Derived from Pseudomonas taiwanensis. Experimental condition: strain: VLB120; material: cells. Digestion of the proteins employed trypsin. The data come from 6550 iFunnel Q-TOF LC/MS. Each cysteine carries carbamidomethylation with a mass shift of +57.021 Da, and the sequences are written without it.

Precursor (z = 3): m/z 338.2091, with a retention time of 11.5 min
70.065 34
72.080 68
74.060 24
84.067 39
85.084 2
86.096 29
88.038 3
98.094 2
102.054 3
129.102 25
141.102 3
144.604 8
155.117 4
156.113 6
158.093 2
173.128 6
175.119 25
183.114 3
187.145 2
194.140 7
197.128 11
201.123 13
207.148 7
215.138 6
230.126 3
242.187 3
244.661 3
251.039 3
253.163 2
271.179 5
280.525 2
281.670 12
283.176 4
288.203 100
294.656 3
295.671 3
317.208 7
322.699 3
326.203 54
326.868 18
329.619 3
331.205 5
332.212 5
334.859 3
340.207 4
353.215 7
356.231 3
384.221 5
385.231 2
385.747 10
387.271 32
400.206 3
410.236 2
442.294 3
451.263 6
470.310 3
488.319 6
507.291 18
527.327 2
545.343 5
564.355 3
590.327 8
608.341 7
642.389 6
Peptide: ELKPGTVLR (prob. 99%)
Molecular formula: C45H81N13O13 | Bond coverage: 8 of 8 | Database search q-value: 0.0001 | From protein: Elongation factor P (efp, A0ABR6V7D8) | Residues: 6-14 | Species: Pseudomonas taiwanensis | Measured neutral mass: 1011.605 Da | Order taken from the database: none
Fragment annotation:
imm(P)	70.065
imm(V)	72.080
imm(T)	74.060
imm(L/I)	86.096
a1	102.054
y2++	144.604
y1-NH3	158.093
int(TV-CO)	173.128
y1	175.119
int(TV-H2O)	183.114
y3++	194.140
int(TV)	201.123
a2	215.138
int(LK)	242.187
y4++	244.661
y2-NH3	271.179
int(KPG)	283.176
y2	288.203
prec-H2O+++	332.212
b3-H2O	353.215
int(KPGT)	384.221
y7++	385.747
y3	387.271
y8++	442.294
b4-NH3	451.263
y4-H2O	470.310
y4	488.319
b5-H2O	507.291
y5-H2O	527.327
y5	545.343
b6-H2O	608.341
y6	642.389